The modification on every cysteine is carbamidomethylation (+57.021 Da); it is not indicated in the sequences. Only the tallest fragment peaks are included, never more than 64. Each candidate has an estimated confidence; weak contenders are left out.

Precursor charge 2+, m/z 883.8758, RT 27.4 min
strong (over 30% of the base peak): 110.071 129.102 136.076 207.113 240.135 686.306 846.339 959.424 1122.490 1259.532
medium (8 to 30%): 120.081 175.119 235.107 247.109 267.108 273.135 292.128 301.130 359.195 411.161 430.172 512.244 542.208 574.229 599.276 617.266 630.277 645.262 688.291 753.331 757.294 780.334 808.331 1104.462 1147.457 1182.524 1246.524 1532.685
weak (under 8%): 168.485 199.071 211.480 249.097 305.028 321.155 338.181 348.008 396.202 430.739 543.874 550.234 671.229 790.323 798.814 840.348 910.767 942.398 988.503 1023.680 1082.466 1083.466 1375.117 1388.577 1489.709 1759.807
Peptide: SFGSEHYLCSSSSYR, 0.99
PTMs: only the fixed ones
Precursor error: +0.3 ppm
Matched intensity: 67%
Residues whose order the peaks leave open: none
Peak identities: 1122.49 -> y9, 959.42 -> y8, 846.34 -> y7, 207.11 -> a2, 110.07 -> Imm-H, 686.31 -> y6, 1259.53 -> y10, 136.08 -> Imm-Y, 175.12 -> y1, 235.11 -> b2, 617.27 -> a6, 273.14 -> int. HY-CO, 292.13 -> b3, 630.28 -> y10²⁺, 645.26 -> b6, 301.13 -> int. HY, 808.33 -> b7, 780.33 -> a7, 267.11 -> int. EH, 430.17 -> int. EHY, 120.08 -> Imm-F, 599.28 -> y5, 411.16 -> int. GSEH, 512.24 -> y4, 1104.46 -> y9-H2O, 840.35 -> y14²⁺, 942.40 -> y8-NH3, 249.10 -> int. EH-H2O, 1388.58 -> y11, 338.18 -> y2, 321.16 -> y2-NH3, 790.32 -> b7-H2O

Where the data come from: Sample conditions: run type: standard. Precursors were fragmented using HCD. The sample consists of synthetic peptides.